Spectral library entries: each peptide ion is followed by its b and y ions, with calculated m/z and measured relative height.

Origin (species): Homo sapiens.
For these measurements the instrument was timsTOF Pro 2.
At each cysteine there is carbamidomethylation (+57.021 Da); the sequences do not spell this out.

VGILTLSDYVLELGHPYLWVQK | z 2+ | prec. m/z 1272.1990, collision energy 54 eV
374.2398 [80] <y3>
484.3130 [39] <b5>
560.3191 [16] <y4>
933.5193 [100] <y7>
1061.5878 [67] <b10>

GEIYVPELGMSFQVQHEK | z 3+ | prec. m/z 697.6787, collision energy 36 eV
276.1554 [26] <y2>
300.1554 [86] <b3>
413.2143 [43] <y3>
463.2187 [43] <b4>
541.2729 [56] <y4>
562.2872 [47] <b5>
567.2740 [28] <y9++>
595.7848 [31] <y10++>
640.3413 [26] <y5>
652.3268 [19] <y11++>
716.8481 [21] <y12++>
765.3745 [100] <y13++>
768.3999 [13] <y6>
814.9087 [34] <y14++>
896.4404 [23] <y15++>
915.4683 [5] <y7>
952.9824 [9] <y16++>
1002.5003 [18] <y8>
1133.5408 [11] <y9>
1190.5623 [12] <y10>
1303.6464 [5] <y11>

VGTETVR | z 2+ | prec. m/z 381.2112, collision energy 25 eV
258.1448 [15] <b3>
274.1874 [16] <y2>
375.2350 [66] <y3>
504.2776 [55] <y4>
605.3253 [41] <y5>
662.3468 [100] <y6>

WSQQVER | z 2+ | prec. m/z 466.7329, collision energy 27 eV
274.1186 [49] <b2>
304.1616 [57] <y2>
403.2299 [65] <y3>
531.2885 [88] <y4>
659.3471 [60] <y5>
746.3792 [100] <y6>
758.3468 [38] <b6>

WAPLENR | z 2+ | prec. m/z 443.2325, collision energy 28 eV
258.1237 [3] <b2>
289.1619 [11] <y2>
418.2045 [14] <y3>
531.2885 [41] <y4>
628.3413 [100] <y5>
699.3784 [17] <y6>

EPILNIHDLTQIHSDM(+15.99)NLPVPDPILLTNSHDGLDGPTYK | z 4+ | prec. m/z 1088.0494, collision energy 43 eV
508.2766 [36] <y4>
551.7618 [53] <y10++>
565.2980 [64] <y5>
567.3137 [16] <b5>
680.3978 [41] <b6>
759.3652 [100] <y14++>
815.9072 [47] <y15++>
817.4567 [14] <b7>
872.4492 [74] <y16++>
920.9756 [61] <y17++>
965.4575 [14] <y9>
994.4807 [81] <b17++>
1027.0155 [40] <y19++>
1045.5676 [33] <b9>
1051.0228 [34] <b18++>
1102.5164 [69] <y10>
1125.0760 [97] <y21++>
1149.0834 [63] <b20++>
1303.5913 [14] <y12>
1404.6390 [40] <y13>

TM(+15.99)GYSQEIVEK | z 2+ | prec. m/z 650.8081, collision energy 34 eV
276.1554 [81] <y2>
375.2238 [66] <y3>
488.3079 [62] <y4>
556.2072 [100] <b5>
745.4091 [48] <y6>
832.4411 [74] <y7>

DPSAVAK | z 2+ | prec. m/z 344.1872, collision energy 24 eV
218.1499 [94] <y2>
300.1190 [20] <b3>
317.2183 [27] <y3>
388.2554 [20] <y4>
475.2875 [100] <y5>
572.3402 [49] <y6>

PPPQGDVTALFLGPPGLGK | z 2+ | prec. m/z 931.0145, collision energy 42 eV
317.2183 [30] <y3>
420.2242 [28] <b4>
471.2926 [59] <y5>
568.3453 [15] <y6>
592.2726 [24] <b6>
625.3668 [100] <y7>
691.3409 [43] <b7>
738.4509 [55] <y8>
792.3887 [27] <b8>
976.5098 [39] <b10>
1236.6624 [13] <b12>

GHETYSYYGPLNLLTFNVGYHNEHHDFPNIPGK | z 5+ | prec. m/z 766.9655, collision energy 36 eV
301.1870 [66] <y3>
419.6719 [20] <b7++>
512.7642 [75] <y9++>
529.7144 [100] <b9++>
578.2407 [62] <b10++>
588.2413 [20] <b5>
625.3668 [45] <y6>
675.2733 [18] <b6>
771.3658 [66] <y13++>
772.4352 [20] <y7>
838.3366 [88] <b7>
855.4121 [100] <b15++>
887.4622 [57] <y8>
1058.4214 [46] <b9>
1061.4982 [25] <y18++>
1112.0220 [18] <y19++>
1168.5640 [93] <y20++>

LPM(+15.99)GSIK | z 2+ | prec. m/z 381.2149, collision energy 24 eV
347.2289 [62] <y3>
404.2504 [72] <y4>
502.2330 [49] <b5>
551.2858 [100] <y5>
648.3385 [100] <y6>

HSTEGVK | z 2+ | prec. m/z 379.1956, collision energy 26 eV
225.0982 [62] <b2>
246.1812 [39] <y2>
303.2027 [40] <y3>
432.2453 [44] <y4>
455.1885 [39] <b4>
512.2100 [42] <b5>
533.2930 [34] <y5>
611.2784 [50] <b6>
620.3250 [100] <y6>